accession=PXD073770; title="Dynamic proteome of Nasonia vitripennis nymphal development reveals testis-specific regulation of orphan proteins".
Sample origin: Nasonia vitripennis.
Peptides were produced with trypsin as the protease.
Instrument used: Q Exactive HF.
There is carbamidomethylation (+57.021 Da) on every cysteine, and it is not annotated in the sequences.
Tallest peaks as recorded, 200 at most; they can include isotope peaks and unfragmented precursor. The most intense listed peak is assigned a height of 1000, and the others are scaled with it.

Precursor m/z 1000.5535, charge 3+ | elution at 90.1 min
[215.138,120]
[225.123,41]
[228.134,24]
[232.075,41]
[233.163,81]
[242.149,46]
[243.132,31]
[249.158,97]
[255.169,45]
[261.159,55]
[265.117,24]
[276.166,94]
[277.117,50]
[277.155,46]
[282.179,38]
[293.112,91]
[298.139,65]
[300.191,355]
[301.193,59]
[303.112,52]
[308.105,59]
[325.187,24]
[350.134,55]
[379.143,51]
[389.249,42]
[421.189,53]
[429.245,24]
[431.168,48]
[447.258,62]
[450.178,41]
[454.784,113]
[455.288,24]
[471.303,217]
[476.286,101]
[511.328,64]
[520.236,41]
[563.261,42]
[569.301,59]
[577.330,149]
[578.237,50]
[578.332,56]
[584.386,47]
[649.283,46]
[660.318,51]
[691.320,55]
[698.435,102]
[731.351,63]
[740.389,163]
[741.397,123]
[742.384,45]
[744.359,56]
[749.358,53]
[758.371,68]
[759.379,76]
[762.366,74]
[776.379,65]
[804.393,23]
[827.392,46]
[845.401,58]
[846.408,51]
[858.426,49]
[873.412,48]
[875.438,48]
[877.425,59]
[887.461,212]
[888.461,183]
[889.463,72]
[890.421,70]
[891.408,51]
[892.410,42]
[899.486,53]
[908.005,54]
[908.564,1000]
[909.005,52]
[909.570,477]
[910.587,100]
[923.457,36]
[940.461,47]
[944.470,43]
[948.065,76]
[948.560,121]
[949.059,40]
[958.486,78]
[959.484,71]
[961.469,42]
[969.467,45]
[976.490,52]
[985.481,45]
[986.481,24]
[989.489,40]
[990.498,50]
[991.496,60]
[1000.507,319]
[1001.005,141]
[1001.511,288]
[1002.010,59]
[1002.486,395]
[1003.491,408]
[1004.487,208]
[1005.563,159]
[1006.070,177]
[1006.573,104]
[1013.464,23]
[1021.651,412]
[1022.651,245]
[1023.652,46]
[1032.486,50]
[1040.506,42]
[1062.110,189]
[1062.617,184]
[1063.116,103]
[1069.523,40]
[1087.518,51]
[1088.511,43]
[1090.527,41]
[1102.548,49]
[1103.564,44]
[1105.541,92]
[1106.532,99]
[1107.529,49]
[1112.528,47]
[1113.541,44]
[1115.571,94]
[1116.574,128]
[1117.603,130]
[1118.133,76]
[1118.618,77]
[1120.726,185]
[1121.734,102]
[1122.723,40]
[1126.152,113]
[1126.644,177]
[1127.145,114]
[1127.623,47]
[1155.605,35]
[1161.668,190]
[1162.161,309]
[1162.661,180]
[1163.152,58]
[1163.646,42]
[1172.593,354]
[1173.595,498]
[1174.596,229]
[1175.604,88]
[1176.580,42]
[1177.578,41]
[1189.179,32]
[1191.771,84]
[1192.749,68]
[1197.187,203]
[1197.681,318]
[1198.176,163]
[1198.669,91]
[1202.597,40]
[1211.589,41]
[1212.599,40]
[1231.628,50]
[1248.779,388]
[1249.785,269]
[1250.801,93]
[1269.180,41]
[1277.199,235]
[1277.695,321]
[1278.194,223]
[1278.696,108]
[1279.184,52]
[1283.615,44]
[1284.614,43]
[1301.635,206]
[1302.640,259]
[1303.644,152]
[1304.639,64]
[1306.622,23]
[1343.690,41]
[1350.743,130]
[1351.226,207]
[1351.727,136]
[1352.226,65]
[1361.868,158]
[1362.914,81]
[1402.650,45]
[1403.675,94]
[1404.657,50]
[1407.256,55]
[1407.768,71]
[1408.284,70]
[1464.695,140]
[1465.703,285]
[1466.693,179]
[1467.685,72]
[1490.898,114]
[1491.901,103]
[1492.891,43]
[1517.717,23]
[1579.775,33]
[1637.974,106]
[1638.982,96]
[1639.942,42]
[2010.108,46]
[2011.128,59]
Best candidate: SVLFCAAQIDSGLFELGAVLPINLPAKR
Reliability: very strong, 99%
Could also be: nothing close
Modified residues: only the fixed ones
Theoretical neutral mass: 2998.6314 Da
Intensity explained: 49%
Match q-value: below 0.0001
Observed mass: 2998.639 Da
Residues the ladder does not order: S1-V2, S11-L13, P21-I22, P25-R28
Peak identities:
m/z 471.30: y4
m/z 584.39: y5
m/z 698.44: y6
m/z 908.56: y8
m/z 454.78: y8^2
m/z 1021.65: y9
m/z 511.33: y9^2
m/z 1120.73: y10
m/z 1191.77: y11
m/z 1248.78: y12
m/z 1361.87: y13
m/z 1490.90: y14
m/z 1637.97: y15
m/z 948.07: y18^2
m/z 2010.11: y19
m/z 1005.56: y19^2
m/z 1062.11: y20^2
m/z 1126.15: y21^2
m/z 1161.67: y22^2
m/z 1197.19: y23^2
m/z 1277.20: y24^2
m/z 1350.74: y25^2
m/z 1407.26: y26^2
m/z 300.19: b3
m/z 447.26: b4
m/z 749.36: b7
m/z 877.43: b8
m/z 990.50: b9
m/z 1105.54: b10
m/z 282.18: b3-H2O
m/z 429.25: b4-H2O
m/z 660.32: b6-H2O
m/z 731.35: b7-H2O
m/z 1087.52: b10-H2O
m/z 225.12: int(EL-H2O)
m/z 228.13: int(IN)
m/z 232.08: int(CA)
m/z 233.16: int(LF-CO)
m/z 242.15: int(QI)
m/z 243.13: int(EL)
m/z 261.16: int(LF)
m/z 277.12: int(FE)
m/z 303.11: int(CAA)
m/z 308.11: int(FC)
m/z 325.19: int(PIN)
m/z 379.14: int(FCA)
m/z 421.19: int(LFC)
m/z 431.17: int(CAAQ)
m/z 450.18: int(FCAA)
m/z 301.19: b3 isotope
m/z 455.29: y8^2 isotope
m/z 909.57: y8 isotope
m/z 948.56: y18^2 isotope
m/z 949.06: y18^2 2nd isotope
m/z 991.50: b9 isotope
m/z 1006.07: y19^2 isotope
m/z 1006.57: y19^2 2nd isotope
m/z 1022.65: y9 isotope
m/z 1023.65: y9 2nd isotope
m/z 1062.62: y20^2 isotope
m/z 1063.12: y20^2 2nd isotope
m/z 1121.73: y10 isotope
m/z 1126.64: y21^2 isotope
m/z 1127.15: y21^2 2nd isotope
m/z 1162.16: y22^2 isotope
m/z 1162.66: y22^2 2nd isotope
m/z 1197.68: y23^2 isotope
m/z 1198.18: y23^2 2nd isotope
m/z 1198.67: y23^2 3rd isotope
m/z 1249.79: y12 isotope
m/z 1277.70: y24^2 isotope
m/z 1278.19: y24^2 2nd isotope
m/z 1278.70: y24^2 3rd isotope
m/z 1407.77: y26^2 isotope
m/z 1491.90: y14 isotope
m/z 1638.98: y15 isotope
m/z 2011.13: y19 isotope
Probably co-isolated: TLSSSTQASIEIDSLYEGIDFYTSITR, charge 3, m/z 999.82; its peaks: b2 215.14, y2 276.17, y3 389.25, y4 476.29, y5 577.33, y6 740.39, b8 776.38, y7 887.46, b10 976.49, y8 1002.49, y9 1115.57, y10 1172.59, y11 1301.64, y12 1464.70